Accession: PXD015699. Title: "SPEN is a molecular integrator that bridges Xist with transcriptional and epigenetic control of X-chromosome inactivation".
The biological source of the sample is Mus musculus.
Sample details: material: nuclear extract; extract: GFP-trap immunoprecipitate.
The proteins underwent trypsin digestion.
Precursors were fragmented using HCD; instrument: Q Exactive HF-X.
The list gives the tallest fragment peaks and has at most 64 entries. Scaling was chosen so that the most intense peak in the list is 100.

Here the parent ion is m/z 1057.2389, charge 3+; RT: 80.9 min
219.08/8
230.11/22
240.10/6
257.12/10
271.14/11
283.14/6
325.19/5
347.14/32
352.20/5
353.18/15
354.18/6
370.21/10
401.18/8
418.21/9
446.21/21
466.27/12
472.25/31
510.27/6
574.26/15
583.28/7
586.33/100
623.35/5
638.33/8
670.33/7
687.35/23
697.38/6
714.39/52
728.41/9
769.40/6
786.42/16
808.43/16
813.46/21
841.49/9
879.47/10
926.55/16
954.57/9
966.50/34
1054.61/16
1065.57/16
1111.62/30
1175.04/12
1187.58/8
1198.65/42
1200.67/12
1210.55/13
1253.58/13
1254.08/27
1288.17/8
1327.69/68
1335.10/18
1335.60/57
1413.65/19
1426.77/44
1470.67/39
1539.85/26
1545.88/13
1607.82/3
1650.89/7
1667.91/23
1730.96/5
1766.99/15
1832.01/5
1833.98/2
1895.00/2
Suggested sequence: QQIILANQDGGTVTGGAPTFFVILKQPGNGK
Chance of being right: 0.90
Chemical formula: C142H229N39O43
Calculated monoisotopic mass: 3168.6931 Da
Precursor mass error: +0.5 ppm
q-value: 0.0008
Observed mass: 3168.695 Da
Residues whose order the peaks leave open: I4-V13, G15-A17, P18-V22, K25-Q26, P27-G28, N29-K31
Interpreted peaks:
472.25,y5
728.41,y7
841.49,y8
954.57,y9
1545.88,y14
1730.96,y17
1832.01,y18
257.12,b2
370.21,b3
1426.77,b28²⁺
583.28,y6-NH3
240.10,b2-NH3
352.20,b3-H2O
353.18,b3-NH3
466.27,b4-NH3
1607.82,b17-NH3